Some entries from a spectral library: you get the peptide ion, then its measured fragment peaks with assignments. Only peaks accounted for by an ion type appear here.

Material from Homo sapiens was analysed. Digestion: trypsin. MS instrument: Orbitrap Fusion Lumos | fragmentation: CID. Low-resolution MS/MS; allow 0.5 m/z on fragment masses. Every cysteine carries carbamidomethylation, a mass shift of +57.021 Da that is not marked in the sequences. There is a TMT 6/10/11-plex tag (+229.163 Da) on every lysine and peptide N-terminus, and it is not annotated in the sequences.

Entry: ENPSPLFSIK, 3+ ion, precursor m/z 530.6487
mz=362.3 int=7 "y4++"
mz=368.7 int=6 "b5-H2O++"
mz=376.3 int=83 "y1"
mz=377.5 int=10 "y1 isotope"
mz=434.4 int=17 "b6++"
mz=458.4 int=10 "y6-H2O++"
mz=467.4 int=28 "y6++"
mz=473.3 int=6 "b2"
mz=489.4 int=20 "y2"
mz=490.4 int=2 "y2 isotope"
mz=507.9 int=44 "b7++"
mz=542.4 int=22 "b8-H2O++ or a3"
mz=551.4 int=22 "b8++"
mz=558.4 int=3 "y3-H2O"
mz=576.5 int=27 "y3"
mz=577.4 int=3 "y3 isotope"
mz=598.9 int=100 "b9-H2O++"
mz=608.0 int=38 "b9++"
mz=616.5 int=3 "y9++"
mz=639.4 int=3 "b4-H2O"
mz=657.4 int=24 "b4"
mz=658.4 int=2 "b4 isotope"
mz=705.5 int=3 "y4-H2O"
mz=723.5 int=9 "y4"
mz=867.6 int=13 "b6"
mz=868.5 int=2 "b6 isotope"
mz=933.6 int=3 "y6"
mz=1083.6 int=6 "b8-H2O"
Estimated confidence: 99%